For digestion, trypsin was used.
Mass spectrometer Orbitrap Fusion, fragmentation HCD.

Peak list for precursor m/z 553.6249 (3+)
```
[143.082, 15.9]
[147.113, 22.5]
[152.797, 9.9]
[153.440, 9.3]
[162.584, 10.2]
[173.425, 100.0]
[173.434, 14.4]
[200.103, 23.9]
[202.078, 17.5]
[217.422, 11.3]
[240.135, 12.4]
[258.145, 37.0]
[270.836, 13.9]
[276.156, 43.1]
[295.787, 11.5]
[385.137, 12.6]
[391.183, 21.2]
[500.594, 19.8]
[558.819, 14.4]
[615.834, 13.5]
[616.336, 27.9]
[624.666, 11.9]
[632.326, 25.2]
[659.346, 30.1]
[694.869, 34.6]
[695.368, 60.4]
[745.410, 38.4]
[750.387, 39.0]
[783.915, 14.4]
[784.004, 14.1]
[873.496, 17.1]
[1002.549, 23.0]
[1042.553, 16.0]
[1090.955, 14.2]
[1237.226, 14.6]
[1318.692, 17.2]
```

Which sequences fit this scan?
AAQASDLEKIQLDEK
Conf.: 99%

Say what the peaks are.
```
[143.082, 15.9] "b2"
[147.113, 22.5] "y1"
[152.797, 9.9] "?"
[153.440, 9.3] "?"
[162.584, 10.2] "?"
[173.425, 100.0] "?"
[173.434, 14.4] "?"
[200.103, 23.9] "int. AQ"
[202.078, 17.5] "?"
[217.422, 11.3] "?"
[240.135, 12.4] "?"
[258.145, 37.0] "y2-H2O"
[270.836, 13.9] "?"
[276.156, 43.1] "y2"
[295.787, 11.5] "?"
[385.137, 12.6] "?"
[391.183, 21.2] "y3"
[500.594, 19.8] "?"
[558.819, 14.4] "?"
[615.834, 13.5] "y10(2+)"
[616.336, 27.9] "?"
[624.666, 11.9] "?"
[632.326, 25.2] "y5"
[659.346, 30.1] "y11(2+)"
[694.869, 34.6] "y12(2+)"
[695.368, 60.4] "?"
[745.410, 38.4] "y6"
[750.387, 39.0] "y13-NH3(2+)"
[783.915, 14.4] "?"
[784.004, 14.1] "?"
[873.496, 17.1] "?"
[1002.549, 23.0] "y8"
[1042.553, 16.0] "?"
[1090.955, 14.2] "?"
[1237.226, 14.6] "?"
[1318.692, 17.2] "?"
```

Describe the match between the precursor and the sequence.
Expected m/z 553.6247; deviation +0.4 ppm.

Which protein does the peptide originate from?
Transaldolase (TALDO1, Q2TBL6, Bos taurus), residues 278 to 292.